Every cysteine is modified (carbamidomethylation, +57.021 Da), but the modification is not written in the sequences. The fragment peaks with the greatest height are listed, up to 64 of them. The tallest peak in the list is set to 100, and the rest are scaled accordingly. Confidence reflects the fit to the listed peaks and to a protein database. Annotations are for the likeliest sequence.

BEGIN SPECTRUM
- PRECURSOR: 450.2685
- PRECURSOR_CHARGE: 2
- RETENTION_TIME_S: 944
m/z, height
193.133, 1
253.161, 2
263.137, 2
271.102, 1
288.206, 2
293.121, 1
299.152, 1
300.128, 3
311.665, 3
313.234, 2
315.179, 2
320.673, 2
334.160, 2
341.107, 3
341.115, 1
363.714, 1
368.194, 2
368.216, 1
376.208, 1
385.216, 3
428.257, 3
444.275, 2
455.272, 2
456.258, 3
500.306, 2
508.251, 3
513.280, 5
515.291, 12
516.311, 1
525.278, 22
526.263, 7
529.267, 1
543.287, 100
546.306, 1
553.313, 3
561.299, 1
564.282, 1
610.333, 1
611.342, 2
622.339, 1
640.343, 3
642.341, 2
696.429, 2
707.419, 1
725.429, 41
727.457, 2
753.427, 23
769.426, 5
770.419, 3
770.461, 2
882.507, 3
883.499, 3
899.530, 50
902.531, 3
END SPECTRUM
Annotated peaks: b5 (543.29), precursor (899.53), a7 (725.43), b7 (753.43), b5-H2O (525.28), a5 (515.29), b5-NH3 (526.26), y7-NH3 (769.43), b6-H2O++ (311.67), a4 (428.26), b3 (385.22), b4 (456.26), b6 (640.34), b6++ (320.67), b5-H2O++ (263.14), b2-NH3 (253.16), y4 (444.28), b3-NH3 (368.19), b6-H2O (622.34), b7-H2O++ (368.22)
Best match: IRDASPIK (prob. 99%)
Modifications: none | Matched intensity: 81% | Bond coverage: 5 of 7 | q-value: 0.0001 | Protein match: Patatin-like phospholipase (CCNA_03494, A0A0H3CD81) | Protein's organism: Caulobacter vibrioides | Neutral mass: 898.522 Da | Order taken from the database: I1-D3

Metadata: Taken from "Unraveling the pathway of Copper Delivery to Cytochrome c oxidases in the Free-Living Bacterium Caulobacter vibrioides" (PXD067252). This sample is of Caulobacter vibrioides NA1000 origin. Sample conditions: strain: NA1000; material: whole cells. Cleavage enzyme: trypsin. Instrument of acquisition: timsTOF Pro.